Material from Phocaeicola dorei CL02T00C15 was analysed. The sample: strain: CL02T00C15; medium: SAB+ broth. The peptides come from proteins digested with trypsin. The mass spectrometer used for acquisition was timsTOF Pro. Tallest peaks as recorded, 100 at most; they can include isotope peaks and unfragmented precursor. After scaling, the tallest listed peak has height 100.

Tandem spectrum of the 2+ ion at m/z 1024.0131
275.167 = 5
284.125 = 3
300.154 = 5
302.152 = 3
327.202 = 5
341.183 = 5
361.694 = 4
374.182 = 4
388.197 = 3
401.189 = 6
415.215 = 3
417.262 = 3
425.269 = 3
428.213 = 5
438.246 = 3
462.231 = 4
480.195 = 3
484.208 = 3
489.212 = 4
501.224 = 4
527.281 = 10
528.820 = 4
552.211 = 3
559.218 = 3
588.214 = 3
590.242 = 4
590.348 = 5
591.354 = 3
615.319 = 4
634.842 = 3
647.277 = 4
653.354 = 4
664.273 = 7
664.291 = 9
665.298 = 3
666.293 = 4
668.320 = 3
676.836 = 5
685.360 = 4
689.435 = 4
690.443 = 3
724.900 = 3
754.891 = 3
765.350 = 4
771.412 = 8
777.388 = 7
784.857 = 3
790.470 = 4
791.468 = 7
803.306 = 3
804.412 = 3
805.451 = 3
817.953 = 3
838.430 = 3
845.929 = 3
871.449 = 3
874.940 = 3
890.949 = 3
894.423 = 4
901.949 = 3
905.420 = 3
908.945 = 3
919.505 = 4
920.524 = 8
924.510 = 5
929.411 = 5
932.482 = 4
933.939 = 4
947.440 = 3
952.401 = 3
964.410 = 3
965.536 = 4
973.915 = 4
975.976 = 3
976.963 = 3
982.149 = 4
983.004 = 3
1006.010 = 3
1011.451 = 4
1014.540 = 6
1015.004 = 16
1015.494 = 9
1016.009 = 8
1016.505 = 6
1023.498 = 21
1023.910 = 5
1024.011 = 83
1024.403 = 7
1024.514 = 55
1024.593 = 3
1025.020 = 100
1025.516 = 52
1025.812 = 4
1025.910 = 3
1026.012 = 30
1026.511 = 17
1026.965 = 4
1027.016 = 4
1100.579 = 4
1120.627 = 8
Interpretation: LADSNYTYTVESITITGAK
Confidence: 90%
Chemical formula: C90H143N21O33; Share of listed intensity explained: 48%; Bonds covered: 8 of 18; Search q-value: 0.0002; Observed mass: 2046.012 Da; Residues whose order the peaks leave open: L1-D3, S4-N5, Y8-V10, S12-I13, T14-T16, G17-K19
What each peak is: y3 at 275.17, y6 at 590.35, y8 at 790.47, y9 at 919.51, b3 at 300.15, b5 at 501.22, b6 at 664.29, b7 at 765.35, b5-NH3 at 484.21, b6-NH3 at 647.28, b9-H2O at 1011.45, parent-H2O 2+ at 1015.00, parent 2+ at 1024.01, y6 isotope at 591.35, b6 isotope at 665.30, parent 2+ isotope at 1024.51, parent 2+ 2nd isotope at 1025.02, parent 2+ 3rd isotope at 1025.52